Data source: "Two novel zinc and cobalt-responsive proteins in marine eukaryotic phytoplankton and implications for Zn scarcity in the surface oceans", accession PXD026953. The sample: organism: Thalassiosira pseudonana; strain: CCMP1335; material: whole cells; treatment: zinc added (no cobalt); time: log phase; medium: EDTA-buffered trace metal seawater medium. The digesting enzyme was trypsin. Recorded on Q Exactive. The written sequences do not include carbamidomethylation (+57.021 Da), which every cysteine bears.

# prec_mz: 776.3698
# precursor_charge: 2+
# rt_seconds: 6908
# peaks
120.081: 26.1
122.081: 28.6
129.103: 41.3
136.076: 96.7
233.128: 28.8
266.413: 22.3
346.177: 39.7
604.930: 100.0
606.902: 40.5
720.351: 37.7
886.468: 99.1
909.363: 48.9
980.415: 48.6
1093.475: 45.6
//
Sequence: FPTLLAGGEDM(ox)QEK
Confidence in the match: 90%
Modified residues: oxidation on M11; Precursor mass error: -2.3 ppm; Bonds covered: 4 of 13; Protein: 60S ribosomal protein L10A (RPL1, B8C5C3)
Fragment annotation:
- imm(F), 120.08
- y1-H2O, 129.10
- b3, 346.18
- b9, 886.47
- y8, 909.36
- y10, 1093.48